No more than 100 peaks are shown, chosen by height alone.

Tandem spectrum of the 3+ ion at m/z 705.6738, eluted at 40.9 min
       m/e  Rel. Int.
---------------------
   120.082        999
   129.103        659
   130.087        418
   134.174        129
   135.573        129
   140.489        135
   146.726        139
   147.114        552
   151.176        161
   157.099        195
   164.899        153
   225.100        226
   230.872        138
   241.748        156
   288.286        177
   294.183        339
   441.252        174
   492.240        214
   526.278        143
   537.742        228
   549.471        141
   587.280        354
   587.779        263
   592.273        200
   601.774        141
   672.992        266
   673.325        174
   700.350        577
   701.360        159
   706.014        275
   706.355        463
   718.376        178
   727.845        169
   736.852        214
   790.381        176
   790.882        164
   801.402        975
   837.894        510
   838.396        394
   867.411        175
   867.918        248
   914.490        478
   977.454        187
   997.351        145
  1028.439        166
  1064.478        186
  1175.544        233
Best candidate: VGPQHQAGSDSHLTGMAFFK - 0.99
Formula: C93H139N27O28S
Precursor error: -0.4 ppm
Cleavages seen: 12 of 19
Observed mass: 2114.000 Da
Fragment annotation: imm F at 120.082; a2 at 129.103; y1-NH3 at 130.087; y1 at 147.114; b2 at 157.099; internal SH at 225.100; y2 at 294.183; y3 at 441.252; y9^2 at 526.278; b12-H2O^2 at 592.273; y6 at 700.350; b7 at 718.376; b15-H2O^2 at 727.845; b15^2 at 736.852; y15-NH3^2 at 790.381; y15-NH3^2 iso1 at 790.882; y7 at 801.402; b17^2 at 837.894; b17^2 iso1 at 838.396; y16^2 at 867.411; y16^2 iso1 at 867.918; y8 at 914.490; b10 at 977.454; b11 at 1064.478

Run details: The sample comes from Trichoplusia ni. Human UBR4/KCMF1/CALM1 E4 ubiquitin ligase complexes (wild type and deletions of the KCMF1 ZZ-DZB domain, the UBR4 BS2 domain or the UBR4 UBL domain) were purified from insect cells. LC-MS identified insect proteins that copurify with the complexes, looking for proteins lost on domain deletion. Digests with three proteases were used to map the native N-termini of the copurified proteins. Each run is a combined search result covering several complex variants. Sample details: strain: High Five cells; material: purified recombinant human UBR4/KCMF1/CALM1 complex with copurified insect proteins; extract: HisTrap affinity and size-exclusion purification. Enzyme used for proteolysis: trypsin. Instrument: Orbitrap Exploris 480, HCD.